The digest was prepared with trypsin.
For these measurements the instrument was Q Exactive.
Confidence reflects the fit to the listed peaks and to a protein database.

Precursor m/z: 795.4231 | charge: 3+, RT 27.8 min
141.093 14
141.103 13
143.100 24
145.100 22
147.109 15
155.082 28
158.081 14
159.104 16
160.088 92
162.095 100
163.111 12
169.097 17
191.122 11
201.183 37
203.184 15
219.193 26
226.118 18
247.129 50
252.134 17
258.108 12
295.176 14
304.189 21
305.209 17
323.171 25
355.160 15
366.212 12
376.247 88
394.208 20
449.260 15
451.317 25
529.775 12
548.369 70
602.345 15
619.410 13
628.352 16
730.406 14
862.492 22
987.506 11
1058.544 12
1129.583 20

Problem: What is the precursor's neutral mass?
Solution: Mass (neutral) 2383.247 Da, computed as (m/z − 1.00728) × 3.

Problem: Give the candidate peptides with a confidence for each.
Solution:
* [iTRAQ8plex]-APEQEQAAPGPAAGGEAPK[iTRAQ8plex] | confident

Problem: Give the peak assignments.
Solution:
int(APG) 226.118
int(PGP) 252.134
int(GEA) 258.108
int(APGP) 323.171
int(PEQ) 355.160
y4-NH3++ 366.212
b1+ 376.247
int(PGPAA) 394.208
y1+ 451.317
y2+ 548.369
b3+ 602.345
y3+ 619.410
y11++ 628.352
b4+ 730.406
y6+ 862.492
b6+ 987.506
b7+ 1058.544
b8+ 1129.583

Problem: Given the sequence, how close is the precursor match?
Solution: The mass error is -5.0 ppm, as the calculated m/z is 795.4270.

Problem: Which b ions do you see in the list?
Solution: b1, b3, b4, b6, b7 and b8.

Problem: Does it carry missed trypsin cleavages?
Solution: No.

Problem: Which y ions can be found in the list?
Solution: y1, y2, y3, y6 and y11.